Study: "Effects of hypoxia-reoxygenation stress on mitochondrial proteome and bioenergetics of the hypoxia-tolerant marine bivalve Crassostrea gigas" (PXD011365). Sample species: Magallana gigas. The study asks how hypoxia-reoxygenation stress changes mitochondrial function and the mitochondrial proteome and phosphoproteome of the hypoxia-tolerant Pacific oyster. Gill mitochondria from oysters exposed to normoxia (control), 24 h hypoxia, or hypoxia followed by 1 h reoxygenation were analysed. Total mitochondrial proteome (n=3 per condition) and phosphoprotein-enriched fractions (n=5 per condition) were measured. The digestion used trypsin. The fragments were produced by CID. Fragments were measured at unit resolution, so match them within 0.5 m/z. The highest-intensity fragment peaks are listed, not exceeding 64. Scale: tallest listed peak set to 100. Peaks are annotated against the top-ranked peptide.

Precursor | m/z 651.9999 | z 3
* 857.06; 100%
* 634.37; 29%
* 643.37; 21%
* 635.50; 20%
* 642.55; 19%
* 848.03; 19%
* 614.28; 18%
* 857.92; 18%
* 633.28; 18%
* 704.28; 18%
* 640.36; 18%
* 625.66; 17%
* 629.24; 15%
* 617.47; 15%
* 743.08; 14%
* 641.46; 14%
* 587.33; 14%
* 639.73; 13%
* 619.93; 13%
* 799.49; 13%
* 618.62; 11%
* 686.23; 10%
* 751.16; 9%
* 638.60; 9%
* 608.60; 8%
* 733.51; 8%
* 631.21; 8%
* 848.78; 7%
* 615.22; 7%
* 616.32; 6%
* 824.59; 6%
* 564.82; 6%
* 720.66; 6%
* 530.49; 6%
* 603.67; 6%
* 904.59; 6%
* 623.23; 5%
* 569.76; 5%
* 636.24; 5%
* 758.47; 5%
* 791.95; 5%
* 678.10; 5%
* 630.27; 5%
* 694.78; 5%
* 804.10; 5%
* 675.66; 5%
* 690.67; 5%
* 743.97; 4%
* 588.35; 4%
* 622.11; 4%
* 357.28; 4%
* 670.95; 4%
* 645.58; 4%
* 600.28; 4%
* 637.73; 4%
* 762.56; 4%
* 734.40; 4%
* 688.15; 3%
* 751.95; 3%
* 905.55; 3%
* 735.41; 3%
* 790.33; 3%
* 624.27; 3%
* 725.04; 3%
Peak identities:
mz,ion
743.08,y12++
799.49,y13++
857.06,y14++
357.28,b3+
614.28,y5+ or y10++
Call: LKDIEQNIEKEEHSNK 99%
Modifications: none; Calculated mass: 1952.9803 Da; Mass error: -1.3 ppm; Backbone bonds with an ion: 3 of 15; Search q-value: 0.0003; Measured neutral mass: 1952.978 Da; Residues the ladder does not order: L1-K2, E5-K16